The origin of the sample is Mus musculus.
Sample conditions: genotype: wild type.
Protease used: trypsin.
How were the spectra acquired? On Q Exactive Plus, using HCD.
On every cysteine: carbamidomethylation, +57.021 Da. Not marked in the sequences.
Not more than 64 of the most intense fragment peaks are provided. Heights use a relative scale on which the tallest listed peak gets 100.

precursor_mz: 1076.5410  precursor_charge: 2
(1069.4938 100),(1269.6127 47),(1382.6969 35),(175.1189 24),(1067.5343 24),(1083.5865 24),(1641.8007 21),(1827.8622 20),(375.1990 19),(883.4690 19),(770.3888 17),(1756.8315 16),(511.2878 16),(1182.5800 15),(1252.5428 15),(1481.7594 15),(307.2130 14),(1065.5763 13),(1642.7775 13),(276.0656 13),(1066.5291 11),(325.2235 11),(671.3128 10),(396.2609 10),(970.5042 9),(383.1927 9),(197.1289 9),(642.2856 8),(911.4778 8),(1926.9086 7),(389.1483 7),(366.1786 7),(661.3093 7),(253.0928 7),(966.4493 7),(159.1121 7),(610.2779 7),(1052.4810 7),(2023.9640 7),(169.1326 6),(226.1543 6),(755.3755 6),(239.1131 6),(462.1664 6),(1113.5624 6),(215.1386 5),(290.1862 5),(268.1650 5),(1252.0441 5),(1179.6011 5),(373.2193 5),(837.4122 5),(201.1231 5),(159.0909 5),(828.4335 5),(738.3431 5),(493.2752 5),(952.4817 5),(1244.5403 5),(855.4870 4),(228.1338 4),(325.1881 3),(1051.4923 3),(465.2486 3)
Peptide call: KPVADCVISIPSFFTDAER 99%
PTMs: only the fixed ones
Calculated mass: 2151.0670 Da
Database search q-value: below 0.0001
Protein: Heat shock 70 kDa protein 4L (Hspa4l, P48722)
Residues the ladder does not order: P11-F13, F14-D16, A17-E18
Labelled peaks:
ion	m/z
y1	175.1189
y3	375.1990
y6	738.3431
y9	1069.4938
y10	1182.5800
y11	1269.6127
y12	1382.6969
y13	1481.7594
y14	1641.8007
y15	1756.8315
y16	1827.8622
y18	2023.9640
b2	226.1543
b3	325.2235
b4	396.2609
b5	511.2878
b6	671.3128
b7	770.3888
b8	883.4690
b9	970.5042
b10	1083.5865
y9-H2O	1051.4923
b3-H2O	307.2130
b5-H2O	493.2752
b10-H2O	1065.5763
precursor-H2O++	1067.5343
internal-PV-CO	169.1326
internal-PV	197.1289
internal-IS	201.1231
internal-PVA	268.1650
internal-DC	276.0656
internal-PVAD	383.1927